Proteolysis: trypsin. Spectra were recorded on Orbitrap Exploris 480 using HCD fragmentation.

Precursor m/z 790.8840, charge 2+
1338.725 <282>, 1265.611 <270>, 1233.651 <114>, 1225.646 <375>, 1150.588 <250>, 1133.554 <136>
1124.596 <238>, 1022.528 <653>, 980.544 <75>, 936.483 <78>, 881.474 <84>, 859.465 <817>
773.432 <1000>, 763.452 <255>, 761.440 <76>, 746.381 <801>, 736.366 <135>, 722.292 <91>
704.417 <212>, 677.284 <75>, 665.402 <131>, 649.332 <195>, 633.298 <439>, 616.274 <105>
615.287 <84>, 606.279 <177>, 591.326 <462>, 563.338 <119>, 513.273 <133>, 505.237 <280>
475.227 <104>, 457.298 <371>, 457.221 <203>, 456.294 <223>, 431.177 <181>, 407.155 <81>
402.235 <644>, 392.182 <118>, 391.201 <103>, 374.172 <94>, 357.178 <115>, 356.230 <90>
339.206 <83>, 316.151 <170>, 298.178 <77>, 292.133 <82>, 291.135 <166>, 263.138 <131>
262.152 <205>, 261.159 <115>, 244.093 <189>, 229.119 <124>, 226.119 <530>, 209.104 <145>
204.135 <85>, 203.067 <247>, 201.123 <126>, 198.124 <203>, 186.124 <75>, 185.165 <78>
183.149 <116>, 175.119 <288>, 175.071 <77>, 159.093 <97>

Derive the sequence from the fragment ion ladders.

The precursor's neutral mass is 1579.753 Da, given m/z 790.8840 and charge 2+.

y ladder as read from the C-terminus, with water plus a proton (19.018) as the base:
y1 175.119: +156.101 = R
y2 262.152: +87.033 = S
y4 505.237: +243.085 = possibly D + Q, or E + N, or G + W (order not shown)
y5 633.298: +128.061 = Q
y6 746.381: +113.083 = L/I
y7 859.465: +113.084 = L/I
y8 1022.528: +163.063 = Y
y9 1150.588: +128.060 = Q
y10 1265.611: +115.023 = D
Gap from the last y ion to MH+: 315.15 = an unassigned stretch

Series: b; read from: N-terminus; start: a proton (1.007):
b2 203.067: +202.060 = possibly A + M, or D + S (order not shown)
b3 316.151: +113.084 = L/I
b4 431.177: +115.026 = D

Combined: {202.060}LDQYLLQ{243.085}SR. These steps give only the mass of each gap. Each L may be isoleucine.

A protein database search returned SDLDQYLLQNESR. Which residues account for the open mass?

SD accounts for the 202.060 gap (calc. 202.059).
NE accounts for the 243.085 gap (calc. 243.086).
The whole peptide comes to 1579.748 Da, against 1579.753 measured.

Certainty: confident, 99%
Peak identities:
mz,ion
175.07,a2
175.12,y1
203.07,b2
262.15,y2
316.15,b3
357.18,internal-LDQ
374.17,y3-NH3
407.16,internal-DQY
431.18,b4
505.24,y4
615.29,y5-H2O
616.27,y5-NH3
633.30,y5
746.38,y6
859.47,y7
1022.53,y8
1133.55,y9-NH3
1150.59,y9
1265.61,y10
Looks chimeric with: MTNPISSLSPYQNK [z=2] - y5 649.33, y6 736.37, y8 936.48, y11 1233.65